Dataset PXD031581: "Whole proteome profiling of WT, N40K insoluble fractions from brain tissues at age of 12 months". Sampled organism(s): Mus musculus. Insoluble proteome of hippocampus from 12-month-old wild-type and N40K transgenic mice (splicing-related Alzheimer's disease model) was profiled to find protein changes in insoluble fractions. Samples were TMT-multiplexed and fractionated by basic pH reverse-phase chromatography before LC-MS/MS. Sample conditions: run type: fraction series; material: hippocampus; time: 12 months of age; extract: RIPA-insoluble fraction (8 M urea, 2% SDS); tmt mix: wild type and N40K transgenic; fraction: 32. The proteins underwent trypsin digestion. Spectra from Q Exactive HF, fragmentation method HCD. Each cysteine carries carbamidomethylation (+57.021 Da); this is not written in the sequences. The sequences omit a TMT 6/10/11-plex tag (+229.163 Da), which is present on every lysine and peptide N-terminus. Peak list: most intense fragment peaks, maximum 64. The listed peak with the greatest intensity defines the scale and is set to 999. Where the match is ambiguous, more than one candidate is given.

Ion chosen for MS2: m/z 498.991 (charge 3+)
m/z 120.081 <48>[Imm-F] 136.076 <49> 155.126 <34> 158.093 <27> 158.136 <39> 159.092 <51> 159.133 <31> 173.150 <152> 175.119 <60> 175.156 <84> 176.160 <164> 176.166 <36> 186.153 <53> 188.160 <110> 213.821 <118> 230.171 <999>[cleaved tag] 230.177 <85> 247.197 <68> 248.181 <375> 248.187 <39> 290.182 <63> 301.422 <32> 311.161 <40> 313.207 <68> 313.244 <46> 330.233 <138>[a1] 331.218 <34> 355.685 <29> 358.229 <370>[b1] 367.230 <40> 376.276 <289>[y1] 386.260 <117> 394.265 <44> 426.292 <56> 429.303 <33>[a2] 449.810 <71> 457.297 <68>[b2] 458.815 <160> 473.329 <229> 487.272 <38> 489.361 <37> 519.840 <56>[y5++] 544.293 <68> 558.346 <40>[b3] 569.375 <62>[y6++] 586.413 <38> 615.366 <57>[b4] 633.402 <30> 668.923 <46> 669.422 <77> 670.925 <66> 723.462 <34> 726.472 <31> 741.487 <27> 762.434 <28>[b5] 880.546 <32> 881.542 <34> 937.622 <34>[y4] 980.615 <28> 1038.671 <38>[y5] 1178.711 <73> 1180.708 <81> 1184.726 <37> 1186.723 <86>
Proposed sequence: QVTGFKK
Match probability: 99%
Lower-ranked matches: -
Monoisotopic mass: 1493.9538 Da | Intensity explained: 39% | Taxon: Mus musculus | Neutral mass: 1493.951 Da | Stretches of unproven order: none